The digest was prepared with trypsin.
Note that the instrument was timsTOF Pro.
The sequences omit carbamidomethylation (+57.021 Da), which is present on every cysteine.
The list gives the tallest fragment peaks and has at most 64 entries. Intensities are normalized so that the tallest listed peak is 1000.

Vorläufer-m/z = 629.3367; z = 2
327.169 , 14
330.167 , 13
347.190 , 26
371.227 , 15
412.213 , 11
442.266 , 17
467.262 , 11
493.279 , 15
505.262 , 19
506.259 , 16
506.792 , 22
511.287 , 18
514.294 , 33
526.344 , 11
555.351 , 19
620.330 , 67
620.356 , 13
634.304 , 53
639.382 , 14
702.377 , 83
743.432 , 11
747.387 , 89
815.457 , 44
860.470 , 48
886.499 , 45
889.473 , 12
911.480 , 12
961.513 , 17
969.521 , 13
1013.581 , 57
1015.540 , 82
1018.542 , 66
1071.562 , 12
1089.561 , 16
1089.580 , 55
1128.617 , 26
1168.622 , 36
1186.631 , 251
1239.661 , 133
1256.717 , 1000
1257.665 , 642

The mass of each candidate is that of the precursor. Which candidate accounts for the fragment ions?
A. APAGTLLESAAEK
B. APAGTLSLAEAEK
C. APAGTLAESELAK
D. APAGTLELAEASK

It's A: APAGTLLESAAEK. Per candidate, the matched b and y ions number 11 for A, 9 for B, 7 for C and 8 for D.

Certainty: 99%
Assignments: y3 347.19, y5 505.26, y6 634.30, y7 747.39, y8 860.47, y9 961.51, y10 1018.54, y11 1089.58, y12 1186.63, b6 511.29, b10 911.48, y3-NH3 330.17, y11-H2O 1071.56, y12-H2O 1168.62, b6-H2O 493.28, precursor-H2O^2 620.33, precursor 1257.67, int. PAGT 327.17
Probably co-isolated: KLEALSTPELR (2+, m/z 628.86): b3 371.23, b4 442.27, y4 514.29, b5 555.35, y6 702.38, b7 743.43, y7 815.46, y8 886.50, b9 969.52, y9 1015.54